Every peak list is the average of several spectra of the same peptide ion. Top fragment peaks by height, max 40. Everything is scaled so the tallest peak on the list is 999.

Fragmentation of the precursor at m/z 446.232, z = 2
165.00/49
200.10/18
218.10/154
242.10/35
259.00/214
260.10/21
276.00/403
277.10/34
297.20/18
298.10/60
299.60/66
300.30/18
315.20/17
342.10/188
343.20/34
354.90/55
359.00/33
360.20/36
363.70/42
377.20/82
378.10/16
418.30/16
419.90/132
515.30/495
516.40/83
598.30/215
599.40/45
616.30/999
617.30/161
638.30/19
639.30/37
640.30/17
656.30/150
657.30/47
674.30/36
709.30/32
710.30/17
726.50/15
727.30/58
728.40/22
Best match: FQTPAEAK
Probability correct: 99%
Chemical formula: C40H62N10O13
Calculated mass: 890.4498 Da
Intensity explained: 75%
Cleavages seen: 3 of 7
Residues the ladder does not order: F1-Q2, P4-E6, A7-K8
Identified fragments:
165.00/49 "n/a"
200.10/18 "n/a"
218.10/154 "y2"
242.10/35 "n/a"
259.00/214 "b2-NH3"
260.10/21 "n/a"
276.00/403 "b2"
277.10/34 "n/a"
297.20/18 "n/a"
298.10/60 "n/a"
299.60/66 "n/a"
300.30/18 "n/a"
315.20/17 "n/a"
342.10/188 "n/a"
343.20/34 "n/a"
354.90/55 "n/a"
359.00/33 "n/a"
360.20/36 "b3-NH3"
363.70/42 "y7-H2O++"
377.20/82 "b3"
378.10/16 "b3 isotope"
418.30/16 "n/a"
419.90/132 "n/a"
515.30/495 "y5"
516.40/83 "y5 isotope"
598.30/215 "y6-H2O"
599.40/45 "y6-H2O isotope"
616.30/999 "y6"
617.30/161 "y6 isotope"
638.30/19 "n/a"
639.30/37 "n/a"
640.30/17 "n/a"
656.30/150 "b6-H2O"
657.30/47 "n/a"
674.30/36 "b6"
709.30/32 "n/a"
710.30/17 "n/a"
726.50/15 "n/a"
727.30/58 "n/a"
728.40/22 "n/a"

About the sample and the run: The sample was prepared from Schizosaccharomyces pombe. Fragmentation | CID. Fragment masses are of low resolution, good to about 0.5 m/z.